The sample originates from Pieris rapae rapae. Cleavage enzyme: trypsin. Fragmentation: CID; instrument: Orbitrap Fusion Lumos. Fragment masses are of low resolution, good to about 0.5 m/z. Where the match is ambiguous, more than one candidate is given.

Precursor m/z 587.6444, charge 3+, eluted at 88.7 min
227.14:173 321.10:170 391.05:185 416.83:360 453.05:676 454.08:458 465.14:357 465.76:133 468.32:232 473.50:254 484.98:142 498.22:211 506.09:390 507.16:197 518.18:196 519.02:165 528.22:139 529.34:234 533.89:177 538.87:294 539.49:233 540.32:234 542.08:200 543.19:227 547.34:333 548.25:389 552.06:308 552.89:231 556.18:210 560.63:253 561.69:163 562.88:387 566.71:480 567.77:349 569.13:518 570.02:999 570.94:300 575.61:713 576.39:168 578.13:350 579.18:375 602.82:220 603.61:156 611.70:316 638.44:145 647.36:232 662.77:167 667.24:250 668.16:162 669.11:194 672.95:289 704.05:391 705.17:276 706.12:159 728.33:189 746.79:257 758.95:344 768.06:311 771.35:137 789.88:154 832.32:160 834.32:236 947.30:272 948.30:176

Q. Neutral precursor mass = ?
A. It is 1759.911 Da, since (m/z − 1.00728) × 3 gives that value.

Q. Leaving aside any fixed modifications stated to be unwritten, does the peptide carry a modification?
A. Negative.

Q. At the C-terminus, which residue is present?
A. Arginine [R].

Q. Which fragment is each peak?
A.
704.05 y(6)
547.34 y(9)^2 +DFQ
611.70 y(10)^2 +Q
647.36 y(11)^2 +A
768.06 y(13)^2 +QL
667.24 b(6)
465.14 b(8)^2 +DF
416.83 y(3) or y(7)^2

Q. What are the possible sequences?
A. LLQLAQDFQDATELR
Chance of being right: 99%
Lower-ranked matches: none close

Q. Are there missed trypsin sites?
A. Zero missed sites.

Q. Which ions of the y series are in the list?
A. y6, y9, y10, y11 and y13.